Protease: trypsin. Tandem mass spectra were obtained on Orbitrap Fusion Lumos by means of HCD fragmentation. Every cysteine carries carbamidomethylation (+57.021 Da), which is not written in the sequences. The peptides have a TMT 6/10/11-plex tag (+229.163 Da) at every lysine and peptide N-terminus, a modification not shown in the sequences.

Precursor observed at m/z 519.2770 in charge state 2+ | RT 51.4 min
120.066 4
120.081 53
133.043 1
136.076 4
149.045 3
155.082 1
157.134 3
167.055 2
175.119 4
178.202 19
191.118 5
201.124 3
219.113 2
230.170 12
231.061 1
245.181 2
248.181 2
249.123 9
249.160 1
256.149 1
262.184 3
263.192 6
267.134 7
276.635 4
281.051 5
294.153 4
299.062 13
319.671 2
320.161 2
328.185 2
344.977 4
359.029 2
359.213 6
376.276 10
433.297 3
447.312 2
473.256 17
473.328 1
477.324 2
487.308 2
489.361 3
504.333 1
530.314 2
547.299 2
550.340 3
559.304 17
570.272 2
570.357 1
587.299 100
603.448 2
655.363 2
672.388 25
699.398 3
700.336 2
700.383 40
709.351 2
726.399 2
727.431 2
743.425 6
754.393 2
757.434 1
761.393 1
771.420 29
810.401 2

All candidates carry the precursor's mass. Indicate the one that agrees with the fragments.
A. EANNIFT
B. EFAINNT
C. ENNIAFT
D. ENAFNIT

Candidate C. Matched b and y ion counts: 4 for A, 2 for B, 7 for C and 3 for D.

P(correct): 0.99
Annotation: 120.066 y1, 120.081 F immonium, 191.118 int AF-CO, 219.113 int AF, 230.170 tag ion, 249.123 y2-H2O, 267.134 y2, 320.161 y3-H2O, 359.213 b1, 473.256 b2, 559.304 a3, 570.272 b3-NH3, 587.299 b3, 672.388 a4, 700.383 b4, 743.425 a5, 754.393 b5-NH3, 771.420 b5